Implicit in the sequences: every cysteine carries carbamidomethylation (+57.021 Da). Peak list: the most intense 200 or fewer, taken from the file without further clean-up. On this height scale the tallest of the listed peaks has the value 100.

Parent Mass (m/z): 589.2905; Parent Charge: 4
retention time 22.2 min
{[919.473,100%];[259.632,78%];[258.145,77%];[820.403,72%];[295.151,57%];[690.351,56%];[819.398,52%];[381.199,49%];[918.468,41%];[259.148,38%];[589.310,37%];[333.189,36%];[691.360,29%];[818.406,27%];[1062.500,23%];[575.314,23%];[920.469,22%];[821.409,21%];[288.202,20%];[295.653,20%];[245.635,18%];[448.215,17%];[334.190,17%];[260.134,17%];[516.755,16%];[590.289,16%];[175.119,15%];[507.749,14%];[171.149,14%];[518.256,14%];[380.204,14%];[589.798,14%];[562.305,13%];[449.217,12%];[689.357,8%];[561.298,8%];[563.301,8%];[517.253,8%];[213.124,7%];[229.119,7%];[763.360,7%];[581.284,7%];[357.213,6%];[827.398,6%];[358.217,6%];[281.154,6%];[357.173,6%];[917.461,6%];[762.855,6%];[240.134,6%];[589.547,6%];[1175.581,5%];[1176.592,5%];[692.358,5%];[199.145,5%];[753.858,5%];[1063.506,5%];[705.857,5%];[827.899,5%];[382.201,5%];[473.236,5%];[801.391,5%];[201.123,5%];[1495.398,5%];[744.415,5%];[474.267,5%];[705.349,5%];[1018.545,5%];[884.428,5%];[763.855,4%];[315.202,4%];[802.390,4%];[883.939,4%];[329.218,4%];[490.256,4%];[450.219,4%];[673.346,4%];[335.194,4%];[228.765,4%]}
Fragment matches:
y1 175.119
y2 288.202
y4 474.267
y5 575.314
y9 1062.500
y10 1175.581
y12(2+) 705.349
y13(2+) 762.855
b3 381.199
b4 518.256
b4(2+) 259.632
b5(2+) 295.151
b7(2+) 380.204
b9(2+) 473.236
b10(2+) 516.755
y13-H2O(2+) 753.858
b10-H2O(2+) 507.749
b11-H2O(2+) 581.284
b4(2+) M+1 260.134
b5(2+) M+1 295.653
b3 M+1 382.201
b10(2+) M+1 517.253
y12(2+) M+1 705.857
y13(2+) M+1 763.360
y9 M+1 1063.506
y10 M+1 1176.592
Putative peptide: RSHHALGAN(+0.98)SFIEDKDTGELR [high]
Mods: deamidation on N9
Precursor mass error: -3.5 ppm
Bond coverage: 13 of 20
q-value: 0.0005
Precursor neutral mass: 2353.133 Da
Residues the ladder does not order: R1-H3, L6-G7, E13-D16, G18-E19

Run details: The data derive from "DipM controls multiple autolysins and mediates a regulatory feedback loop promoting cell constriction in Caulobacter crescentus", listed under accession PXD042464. The sample was taken from Caulobacter vibrioides. Protein cleavage by trypsin. The measurements used Q Exactive Plus as the mass spectrometer and HCD for fragmentation.